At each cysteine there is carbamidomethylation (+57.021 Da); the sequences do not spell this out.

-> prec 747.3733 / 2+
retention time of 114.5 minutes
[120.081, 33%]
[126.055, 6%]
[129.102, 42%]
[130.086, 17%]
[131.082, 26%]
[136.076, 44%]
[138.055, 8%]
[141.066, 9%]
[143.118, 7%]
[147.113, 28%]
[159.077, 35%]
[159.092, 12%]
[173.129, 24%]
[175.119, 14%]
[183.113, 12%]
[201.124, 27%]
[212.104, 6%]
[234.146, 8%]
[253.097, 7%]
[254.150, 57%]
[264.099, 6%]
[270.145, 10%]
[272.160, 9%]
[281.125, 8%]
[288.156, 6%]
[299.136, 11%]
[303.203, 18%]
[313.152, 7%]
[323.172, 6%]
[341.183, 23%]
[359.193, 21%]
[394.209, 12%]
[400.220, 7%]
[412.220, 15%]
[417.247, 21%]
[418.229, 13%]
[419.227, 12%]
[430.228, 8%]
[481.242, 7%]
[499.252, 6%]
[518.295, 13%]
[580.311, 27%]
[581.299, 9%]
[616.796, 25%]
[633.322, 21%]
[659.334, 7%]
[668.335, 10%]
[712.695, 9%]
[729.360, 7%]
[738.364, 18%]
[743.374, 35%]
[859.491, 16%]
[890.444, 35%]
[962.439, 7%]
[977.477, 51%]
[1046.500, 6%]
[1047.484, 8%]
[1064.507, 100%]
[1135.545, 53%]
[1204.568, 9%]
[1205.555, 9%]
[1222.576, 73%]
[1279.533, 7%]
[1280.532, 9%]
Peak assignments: 147.113 (y(1)+ +K); 303.203 (y(3)+ +GV); 417.247 (y(4)+ +N); 580.311 (y(5)+ +Y); 743.374 (y(6)+ +Y); 890.444 (y(7)+ +F); 977.477 (y(8)+ +S); 1064.507 (y(9)+ +S); 1135.545 (y(10)+ +A); 1222.576 (y(11)+ +S); 668.335 (y(12)++ +L); 159.077 (b(2)+ +AS); 272.160 (b(3)+ +L); 359.193 (b(4)+ +S); 430.228 (b(5)+ +A); 129.102 (y(1)-H2O+); 130.086 (y(1)-NH3+); 400.220 (y(4)-NH3+); 1046.500 (y(9)-H2O+); 1047.484 (y(9)-NH3+); 1204.568 (y(11)-H2O+); 1205.555 (y(11)-NH3+); 659.334 (y(12)-H2O++); 141.066 (b(2)-H2O+); 254.150 (b(3)-H2O+); 341.183 (b(4)-H2O+); 412.220 (b(5)-H2O+); 499.252 (b(6)-H2O+); 131.082 (a(2)+); 738.364 (precursor-H2O++); 173.129 (internal SL-CO); 183.113 (internal SL-H2O); 201.124 (internal SL); 270.145 (internal SLS-H2O); 288.156 (internal SLS); 120.081 (immonium F); 136.076 (immonium Y)
Possible identities: {"ASLSASSFYYNGVK": 0.99}
Mods: none
Formula: C68H100N16O22
Theoretical neutral mass: 1492.7198 Da
Error: +8.2 ppm
Bonds covered: 11 of 13
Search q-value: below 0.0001
Observed mass: 1492.732 Da
Stretches of unproven order: A1-S2, G12-V13

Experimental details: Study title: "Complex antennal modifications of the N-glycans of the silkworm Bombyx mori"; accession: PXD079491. Source organism: Bombyx mori. Sample details: extract: HILIC glycopeptide enrichment, trypsin in-solution digest. The protease here was trypsin. Measured on Q Exactive HF (HCD).